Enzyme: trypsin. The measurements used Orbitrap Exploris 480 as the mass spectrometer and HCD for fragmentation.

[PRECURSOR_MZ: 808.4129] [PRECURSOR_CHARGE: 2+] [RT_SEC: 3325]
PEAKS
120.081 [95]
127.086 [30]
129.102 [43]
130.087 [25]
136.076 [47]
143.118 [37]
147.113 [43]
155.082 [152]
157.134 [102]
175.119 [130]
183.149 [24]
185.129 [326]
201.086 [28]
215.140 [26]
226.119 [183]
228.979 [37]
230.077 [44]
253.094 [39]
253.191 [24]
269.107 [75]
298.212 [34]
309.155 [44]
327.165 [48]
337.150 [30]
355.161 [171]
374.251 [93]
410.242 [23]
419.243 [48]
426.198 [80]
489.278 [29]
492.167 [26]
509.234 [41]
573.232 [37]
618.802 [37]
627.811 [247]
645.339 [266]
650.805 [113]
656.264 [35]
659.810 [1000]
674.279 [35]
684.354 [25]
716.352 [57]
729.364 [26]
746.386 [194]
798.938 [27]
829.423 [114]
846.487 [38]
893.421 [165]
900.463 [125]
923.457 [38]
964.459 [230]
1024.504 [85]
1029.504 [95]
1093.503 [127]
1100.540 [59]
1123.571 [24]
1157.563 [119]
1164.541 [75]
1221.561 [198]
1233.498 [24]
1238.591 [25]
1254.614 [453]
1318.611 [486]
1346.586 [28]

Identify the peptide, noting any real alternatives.
LAIPGAESMTPEMLR
Posterior probability: 0.99

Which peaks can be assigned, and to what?
127.09: int(PG-CO) | 155.08: int(PG) | 157.13: a(2) | 175.12: y(1) | 185.13: b(2) | 201.09: int(AE) | 226.12: int(PGA) | 298.21: b(3) | 355.16: int(PGAE) | 419.24: y(3) | 573.23: int(PGAESM) | 645.34: y(5) | 650.81: y(12)-H2O++ | 659.81: y(12)++ | 716.35: y(13)++ | 729.36: y(6)-NH3 | 746.39: y(6) | 964.46: y(8) | 1093.50: y(9) | 1164.54: y(10) | 1221.56: y(11) | 1318.61: y(12)